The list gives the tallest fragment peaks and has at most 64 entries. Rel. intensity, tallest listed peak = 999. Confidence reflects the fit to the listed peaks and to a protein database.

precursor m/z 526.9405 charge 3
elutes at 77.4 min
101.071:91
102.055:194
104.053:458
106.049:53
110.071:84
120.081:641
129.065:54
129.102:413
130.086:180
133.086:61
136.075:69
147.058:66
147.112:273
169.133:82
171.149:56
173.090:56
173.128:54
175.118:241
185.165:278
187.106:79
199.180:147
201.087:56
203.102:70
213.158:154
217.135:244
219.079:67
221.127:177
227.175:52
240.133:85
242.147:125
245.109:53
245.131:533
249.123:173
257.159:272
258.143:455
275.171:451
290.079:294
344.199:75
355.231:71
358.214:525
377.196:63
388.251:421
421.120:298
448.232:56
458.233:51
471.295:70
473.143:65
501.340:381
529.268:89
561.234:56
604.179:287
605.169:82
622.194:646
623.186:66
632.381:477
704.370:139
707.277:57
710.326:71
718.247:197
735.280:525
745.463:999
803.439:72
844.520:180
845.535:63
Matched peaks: immonium Q 101.071 | immonium M 104.053 | y1-H2O 129.102 | y1-NH3 130.086 | a1 147.058 | y1 147.112 | internal IV-CO 185.165 | internal LI-CO 199.180 | internal IV 213.158 | internal LM-CO 217.135 | internal MS 219.079 | internal LI 227.175 | internal IQ 242.147 | internal LM 245.131 | y2-H2O 257.159 | y2-NH3 258.143 | y2 275.171 | b2 290.079 | internal VLM 344.199 | internal LIQ 355.231 | internal LML 358.214 | y3 388.251 | b3 421.120 | internal LMLI 471.295 | y4 501.340 | b5-H2O 604.179 | b5-NH3 605.169 | b5 622.194 | y5 632.381 | b6-NH3 718.247 | b6 735.280 | y6 745.463
Possible sequences:
  [Carbamyl]-MDMSNIVLMLIQK: 0.99
Chemical formula: C67H119N17O20S3 | Theoretical neutral mass: 1577.7979 Da | Organism: Homo sapiens | Precursor neutral mass: 1577.800 Da | Order not shown by the fragments: M1-D2, S4-N5

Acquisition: Organism(s): Homo sapiens. Recorded for this sample: material: ejaculated spermatozoa. Proteins were proteolysed with trypsin. These are HCD spectra.